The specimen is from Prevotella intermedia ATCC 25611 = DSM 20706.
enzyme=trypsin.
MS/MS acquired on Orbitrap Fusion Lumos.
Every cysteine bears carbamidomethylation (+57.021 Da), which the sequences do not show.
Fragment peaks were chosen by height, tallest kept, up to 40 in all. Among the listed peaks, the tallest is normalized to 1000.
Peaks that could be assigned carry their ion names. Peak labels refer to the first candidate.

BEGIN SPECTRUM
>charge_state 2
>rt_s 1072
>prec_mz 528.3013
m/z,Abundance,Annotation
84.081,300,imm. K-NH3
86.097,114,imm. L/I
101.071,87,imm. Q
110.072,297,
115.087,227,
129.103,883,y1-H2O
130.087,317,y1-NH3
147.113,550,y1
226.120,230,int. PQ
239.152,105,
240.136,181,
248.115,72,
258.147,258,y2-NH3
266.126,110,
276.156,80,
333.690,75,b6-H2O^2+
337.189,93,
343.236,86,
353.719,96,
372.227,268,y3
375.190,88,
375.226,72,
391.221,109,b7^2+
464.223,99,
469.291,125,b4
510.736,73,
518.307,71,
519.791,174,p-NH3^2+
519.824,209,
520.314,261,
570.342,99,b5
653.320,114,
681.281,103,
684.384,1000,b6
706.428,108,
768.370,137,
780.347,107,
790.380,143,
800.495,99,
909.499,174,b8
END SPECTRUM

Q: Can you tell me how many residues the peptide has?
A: Residue count: 9.

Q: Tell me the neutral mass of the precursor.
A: The neutral mass is 1054.588 Da, from (m/z − 1.00728) × 2.

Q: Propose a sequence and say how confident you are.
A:
1. RQAITNPQK - 99%

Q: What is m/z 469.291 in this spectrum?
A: Assignment for m/z 469.291: b4, i.e. the first 4 residues (RQAI), charge 1+.

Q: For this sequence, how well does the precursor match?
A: The calculated m/z comes out at 528.3014, for an error of -0.3 ppm.

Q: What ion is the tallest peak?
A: Ion: b6. m/z: 684.384. Corresponds to the first 6 residues (RQAITN), charge 1+.